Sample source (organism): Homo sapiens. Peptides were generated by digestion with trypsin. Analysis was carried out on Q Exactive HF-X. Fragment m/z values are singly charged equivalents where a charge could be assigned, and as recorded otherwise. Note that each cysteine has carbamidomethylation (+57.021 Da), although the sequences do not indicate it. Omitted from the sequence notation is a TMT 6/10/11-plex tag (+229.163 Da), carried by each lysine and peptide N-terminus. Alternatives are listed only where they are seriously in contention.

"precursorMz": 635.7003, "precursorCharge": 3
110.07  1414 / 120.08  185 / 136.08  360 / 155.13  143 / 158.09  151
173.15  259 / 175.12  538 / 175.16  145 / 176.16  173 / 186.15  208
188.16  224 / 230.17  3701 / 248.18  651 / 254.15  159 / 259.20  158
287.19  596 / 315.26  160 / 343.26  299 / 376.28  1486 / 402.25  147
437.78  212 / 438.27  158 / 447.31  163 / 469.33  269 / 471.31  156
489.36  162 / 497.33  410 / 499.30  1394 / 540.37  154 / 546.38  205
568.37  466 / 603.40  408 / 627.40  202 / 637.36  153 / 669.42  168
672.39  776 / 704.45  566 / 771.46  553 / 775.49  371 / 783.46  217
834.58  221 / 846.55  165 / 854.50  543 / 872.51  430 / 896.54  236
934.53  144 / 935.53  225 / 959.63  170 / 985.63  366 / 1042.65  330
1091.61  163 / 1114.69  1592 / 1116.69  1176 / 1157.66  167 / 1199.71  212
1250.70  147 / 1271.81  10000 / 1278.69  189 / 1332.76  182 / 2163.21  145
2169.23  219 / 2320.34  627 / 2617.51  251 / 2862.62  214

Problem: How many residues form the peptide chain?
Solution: 17 residues long.

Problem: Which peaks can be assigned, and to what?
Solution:
| m/z | ion |
|---|---|
| 175.12 | y1 |
| 402.25 | y4 |
| 499.30 | y5 |
| 934.53 | y9 |
| 343.26 | b1 |
| 471.31 | b2 |
| 672.39 | b5 |
| 771.46 | b6 |
| 872.51 | b7 |
| 158.09 | y1-NH3 |
| 637.36 | y13-NH3^2+ |
| 854.50 | b7-H2O |
| 315.26 | a1 |
| 110.07 | immonium H |
| 230.17 | tag ion |

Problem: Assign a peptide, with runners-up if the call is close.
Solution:
#1 LQGSGVTVNALHPGVAR: 99%

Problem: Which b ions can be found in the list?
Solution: b1, b2, b5, b6 and b7.

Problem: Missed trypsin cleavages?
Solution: Count: 0.

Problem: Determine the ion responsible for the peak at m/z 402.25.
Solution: The ion y4 accounts for m/z 402.25: the last 4 residues (GVAR), charge 1+.

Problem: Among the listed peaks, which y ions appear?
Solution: y1, y4, y5 and y9.